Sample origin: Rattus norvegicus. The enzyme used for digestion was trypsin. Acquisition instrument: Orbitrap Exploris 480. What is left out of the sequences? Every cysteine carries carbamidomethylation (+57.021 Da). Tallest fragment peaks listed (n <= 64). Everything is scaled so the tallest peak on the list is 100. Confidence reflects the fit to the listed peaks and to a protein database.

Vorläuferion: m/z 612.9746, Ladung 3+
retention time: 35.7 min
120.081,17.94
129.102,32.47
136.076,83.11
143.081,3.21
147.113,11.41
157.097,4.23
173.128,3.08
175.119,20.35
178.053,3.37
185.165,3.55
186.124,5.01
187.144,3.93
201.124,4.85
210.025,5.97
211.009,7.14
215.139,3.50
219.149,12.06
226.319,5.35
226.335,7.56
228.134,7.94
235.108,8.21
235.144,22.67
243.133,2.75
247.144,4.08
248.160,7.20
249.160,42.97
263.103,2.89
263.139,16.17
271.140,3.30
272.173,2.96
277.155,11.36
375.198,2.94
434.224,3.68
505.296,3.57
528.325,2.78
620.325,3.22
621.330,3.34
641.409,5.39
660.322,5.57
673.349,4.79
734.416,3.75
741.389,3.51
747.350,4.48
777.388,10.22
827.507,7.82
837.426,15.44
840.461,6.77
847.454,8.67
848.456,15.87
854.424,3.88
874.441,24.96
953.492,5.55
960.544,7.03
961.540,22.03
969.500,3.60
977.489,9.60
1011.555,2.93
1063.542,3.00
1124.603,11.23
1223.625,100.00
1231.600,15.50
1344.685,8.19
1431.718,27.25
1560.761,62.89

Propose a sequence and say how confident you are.
YLESLGEEQRKEAER
Conf.: 99%
Other possibilities: n/a

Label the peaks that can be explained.
- imm. Y, 136.076
- y_1, 175.119
- a_2, 249.160
- b_2, 277.155
- y_3, 375.198
- y_14++, 837.426
- y_10, 1231.600
- y_11, 1344.685
- y_12, 1431.718
- y_13, 1560.761

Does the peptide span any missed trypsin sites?
The number of missed sites is 2: after R10 and K11.